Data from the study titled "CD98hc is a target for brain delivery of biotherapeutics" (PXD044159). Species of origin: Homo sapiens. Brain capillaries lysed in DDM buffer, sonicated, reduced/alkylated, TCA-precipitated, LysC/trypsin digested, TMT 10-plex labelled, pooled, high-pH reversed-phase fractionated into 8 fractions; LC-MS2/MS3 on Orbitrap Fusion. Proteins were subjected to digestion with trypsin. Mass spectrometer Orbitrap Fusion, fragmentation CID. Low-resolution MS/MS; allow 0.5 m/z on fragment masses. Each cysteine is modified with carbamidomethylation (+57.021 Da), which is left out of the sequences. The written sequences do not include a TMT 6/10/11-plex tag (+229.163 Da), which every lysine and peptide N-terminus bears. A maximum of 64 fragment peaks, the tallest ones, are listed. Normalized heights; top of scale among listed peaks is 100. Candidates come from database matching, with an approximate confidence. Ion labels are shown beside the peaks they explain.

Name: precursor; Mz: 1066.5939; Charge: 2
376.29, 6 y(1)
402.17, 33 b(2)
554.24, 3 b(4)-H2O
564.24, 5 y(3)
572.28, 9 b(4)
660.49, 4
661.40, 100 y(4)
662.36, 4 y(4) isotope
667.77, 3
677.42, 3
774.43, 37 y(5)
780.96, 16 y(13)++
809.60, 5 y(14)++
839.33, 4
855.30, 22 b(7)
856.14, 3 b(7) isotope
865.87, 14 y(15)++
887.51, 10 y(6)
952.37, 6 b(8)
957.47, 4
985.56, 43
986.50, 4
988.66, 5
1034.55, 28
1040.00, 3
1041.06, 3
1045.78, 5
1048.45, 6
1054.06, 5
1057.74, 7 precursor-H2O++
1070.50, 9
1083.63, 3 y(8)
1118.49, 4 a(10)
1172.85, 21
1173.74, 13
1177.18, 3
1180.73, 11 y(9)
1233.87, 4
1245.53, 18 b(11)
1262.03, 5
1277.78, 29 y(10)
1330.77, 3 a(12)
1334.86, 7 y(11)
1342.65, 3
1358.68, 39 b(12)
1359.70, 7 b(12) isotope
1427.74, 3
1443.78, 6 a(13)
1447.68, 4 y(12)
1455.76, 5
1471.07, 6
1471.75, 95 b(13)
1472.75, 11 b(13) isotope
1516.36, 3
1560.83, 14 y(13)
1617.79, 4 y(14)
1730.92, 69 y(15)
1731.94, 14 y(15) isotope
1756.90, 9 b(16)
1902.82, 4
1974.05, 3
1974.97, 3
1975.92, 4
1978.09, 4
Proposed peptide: GDP(ox)GP(ox)P(ox)GPPPVILPGMK
Match probability: 90%
Modified residues: oxidation on P3, oxidation on P5 and oxidation on P6 | Monoisotopic mass: 2131.1753 Da | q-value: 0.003 | Source protein: Collagen alpha-2(IV) chain (COL4A2, P08572) | Residues: 971-987 | Neutral mass: 2131.173 Da